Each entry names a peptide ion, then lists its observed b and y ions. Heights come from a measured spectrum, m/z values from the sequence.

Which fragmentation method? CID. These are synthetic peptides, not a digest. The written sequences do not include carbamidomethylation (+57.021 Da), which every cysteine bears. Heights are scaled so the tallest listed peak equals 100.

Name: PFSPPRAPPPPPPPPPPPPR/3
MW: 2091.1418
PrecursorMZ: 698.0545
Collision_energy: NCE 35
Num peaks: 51
233.642 1 y4^2
245.128 3 b2
272.172 4 y2
282.169 4 y5^2
330.695 8 y6^2
332.160 5 b3
341.687 2 b6^2
369.224 5 y3
377.206 2 b7^2
379.221 18 y7^2
425.732 4 b8^2
427.748 46 y8^2
429.213 10 b4
466.277 2 y4
474.259 47 b9^2
476.274 49 y9^2
522.785 76 b10^2
524.801 77 y10^2
526.266 40 b5
563.330 11 y5
571.311 100 b11^2
573.327 48 y11^2
619.838 92 b12^2
621.853 17 y12^2
660.383 26 y6
668.364 48 b13^2
670.380 95 y13^2
682.367 8 b6
716.890 14 b14^2
753.404 46 b7
757.436 46 y7
765.417 5 b15^2
783.949 8 y15^2
813.943 10 b16^2
832.475 9 y16^2
850.457 8 b8
854.488 65 y8
862.470 3 b17^2
881.002 14 y17^2
910.996 5 b18^2
924.518 32 y18^2
947.510 13 b9
951.541 54 y9
959.522 3 b19^2
998.052 3 y19^2
1044.562 29 b10
1048.594 23 y10
1141.615 22 b11
1145.647 2 y11
1238.668 10 b12
1335.721 2 b13

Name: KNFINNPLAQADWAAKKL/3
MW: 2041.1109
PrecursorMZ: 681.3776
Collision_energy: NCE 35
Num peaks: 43
243.145 2 b2
260.197 5 y2
358.726 15 y6^2
366.195 3 b6^2
388.292 3 y3
390.214 1 b3
414.722 4 b7^2
416.240 2 y7^2
451.758 2 y8^2
459.329 4 y4
471.264 2 b8^2
503.298 2 b4
506.782 7 b9^2
515.788 5 y9^2
530.366 5 y5
551.306 5 y10^2
570.812 2 b10^2
606.330 9 b11^2
607.848 3 y11^2
617.341 2 b5
656.375 9 y12^2
663.844 12 b12^2
713.396 4 y13^2
716.445 11 y6
731.383 19 b6
756.883 2 b13^2
770.418 15 y14^2
792.402 3 b14^2
826.960 15 y15^2
827.920 7 b15^2
831.472 10 y7
891.968 5 b16^2
900.494 32 y16^2
902.509 11 y8
941.520 7 b8
956.015 4 b17^2
957.515 100 y17^2
1012.557 8 b9
1030.568 8 y9
1101.605 14 y10
1140.616 2 b10
1311.742 2 y12
1326.680 6 b12

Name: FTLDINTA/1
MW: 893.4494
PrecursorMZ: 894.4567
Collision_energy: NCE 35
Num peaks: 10
305.146 2 y3
362.207 3 b3
418.230 4 y4
477.234 45 b4
533.257 7 y5
590.318 100 b5
646.341 17 y6
704.361 68 b6
747.388 2 y7
805.409 97 b7

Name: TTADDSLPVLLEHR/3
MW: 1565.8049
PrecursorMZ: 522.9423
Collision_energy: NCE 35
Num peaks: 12
156.593 1 y2^2
175.119 2 y1
203.103 5 b2
432.259 3 y7^2
504.194 1 b5
532.317 2 y9^2
554.305 1 y4
589.830 4 y10^2
647.344 13 y11^2
682.862 100 y12^2
733.386 4 y13^2
863.510 2 y7

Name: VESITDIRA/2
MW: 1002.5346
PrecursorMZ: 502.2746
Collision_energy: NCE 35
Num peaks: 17
229.118 35 b2
246.156 5 y2
288.161 1 y5^2
316.150 8 b3
359.240 18 y3
388.219 10 y7^2
429.234 9 b4
452.740 5 y8^2
457.751 31 b8^2
474.267 56 y4
530.282 3 b5
575.315 40 y5
645.309 8 b6
688.399 11 y6
758.393 5 b7
775.431 100 y7
904.473 4 y8

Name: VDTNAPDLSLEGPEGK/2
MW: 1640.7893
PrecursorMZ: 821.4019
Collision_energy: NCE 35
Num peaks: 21
430.230 5 y4
487.251 15 y5
501.230 19 b5
571.290 3 y11^2
598.283 2 b6
616.294 7 y6
663.830 2 y13^2
713.310 1 b7
714.354 15 y14^2
729.378 6 y7
771.868 1 y15^2
816.410 1 y8
913.426 2 b9
929.494 4 y9
1026.510 3 b10
1044.521 2 y10
1141.573 100 y11
1155.553 7 b11
1212.611 12 y12
1326.654 2 y13
1438.670 2 b14

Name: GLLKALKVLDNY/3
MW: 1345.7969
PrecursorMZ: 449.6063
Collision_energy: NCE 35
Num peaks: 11
171.113 2 b2
182.081 5 y1
284.197 1 b3
362.758 2 b7^2
411.151 4 y3
412.292 2 b4
468.834 9 b9^2
526.347 4 b10^2
583.369 100 b11^2
588.853 6 y10^2
596.413 6 b6

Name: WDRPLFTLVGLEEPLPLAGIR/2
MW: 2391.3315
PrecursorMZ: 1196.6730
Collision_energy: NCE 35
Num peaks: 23
458.215 3 b3
626.398 3 y6
815.420 2 b6
836.535 26 y8
965.578 13 y9
1024.564 2 b18^2
1029.552 2 b8
1046.120 100 y19^2
1053.075 1 b19^2
1094.620 4 y10
1103.633 1 y20^2
1128.620 3 b9
1207.704 2 y11
1264.726 8 y12
1298.726 2 b11
1363.794 4 y13
1427.768 11 b12
1476.878 4 y14
1556.811 15 b13
1577.926 3 y15
1724.995 2 y16
1766.948 4 b15
1935.131 9 y18

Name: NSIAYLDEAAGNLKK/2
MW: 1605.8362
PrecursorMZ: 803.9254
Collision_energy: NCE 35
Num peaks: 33
275.208 4 y2
315.166 31 b3
351.219 1 y7^2
386.203 17 b4
388.292 5 y3
415.740 3 y8^2
473.254 1 y9^2
502.335 7 y4
529.796 3 y10^2
549.267 10 b5
559.356 34 y5
611.327 12 y11^2
630.393 31 y6
646.846 52 y12^2
662.351 8 b6
701.430 34 y7
703.388 57 y13^2
730.873 2 b14^2
746.904 20 y14^2
777.378 25 b7
830.473 65 y8
906.420 4 b8
945.500 100 y9
977.457 6 b9
1048.495 7 b10
1058.584 99 y10
1105.516 3 b11
1219.559 6 b12
1221.647 98 y11
1292.684 93 y12
1332.643 18 b13
1405.769 6 y13
1460.738 5 b14

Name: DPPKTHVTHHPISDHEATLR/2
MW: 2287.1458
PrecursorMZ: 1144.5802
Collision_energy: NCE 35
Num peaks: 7
726.389 6 y6
990.014 2 y17^2
1038.540 4 y18^2
1087.067 100 y19^2
1275.644 1 y11
1447.744 2 b13
1562.771 1 b14

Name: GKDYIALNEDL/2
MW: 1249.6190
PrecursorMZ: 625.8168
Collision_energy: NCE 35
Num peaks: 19
247.129 5 y2
301.151 3 b3
376.171 4 y3
464.214 8 b4
490.214 51 y4
502.756 3 b9^2
560.269 18 b10^2
577.298 72 b5
597.306 9 y10^2
603.298 32 y5
648.335 29 b6
674.336 64 y6
761.419 100 b7
787.420 11 y7
875.462 13 b8
950.483 1 y8
1004.505 15 b9
1065.510 3 y9
1119.532 9 b10

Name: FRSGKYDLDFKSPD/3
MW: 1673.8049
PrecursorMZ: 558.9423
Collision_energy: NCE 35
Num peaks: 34
231.098 24 y2
288.666 4 b5^2
297.150 1 y5^2
304.177 7 b2
318.130 9 y3
370.198 18 b6^2
391.209 6 b3
411.206 6 y7^2
427.711 54 b7^2
446.225 7 y4
448.230 7 b4
468.719 4 y8^2
484.253 51 b8^2
541.767 100 b9^2
550.251 48 y9^2
576.325 28 b5
593.293 13 y5
614.298 4 y10^2
615.301 7 b10^2
642.809 2 y11^2
679.349 52 b11^2
686.325 6 y12^2
708.320 44 y6
722.865 26 b12^2
739.389 8 b6
764.376 2 y13^2
771.391 35 b13^2
821.404 27 y7
854.416 8 b7
936.431 10 y8
967.500 3 b8
1082.526 4 b9
1099.494 1 y9
1229.595 4 b10

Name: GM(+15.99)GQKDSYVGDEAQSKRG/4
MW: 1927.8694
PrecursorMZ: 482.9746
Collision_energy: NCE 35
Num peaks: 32
205.064 3 b2
297.482 1 y8^3
317.137 3 b6^2
323.685 7 y6^2
349.512 27 y10^3
360.235 3 y3
388.206 7 y7^2
390.144 3 b4
403.867 8 y11^3
442.184 25 b8^2
445.720 21 y8^2
447.267 3 y4
471.220 16 y13^3
474.231 100 y9^2
491.719 8 b9^2
513.918 3 y14^3
518.239 2 b5
520.229 2 b10^2
523.765 86 y10^2
556.604 3 y15^3
575.611 72 y16^3
577.743 4 b11^2
605.297 14 y11^2
624.623 1 y17^3
633.266 4 b6
642.264 6 b12^2
648.813 5 y12^2
706.326 1 y13^2
720.298 4 b7
770.374 1 y14^2
785.328 2 b15^2
883.361 12 b8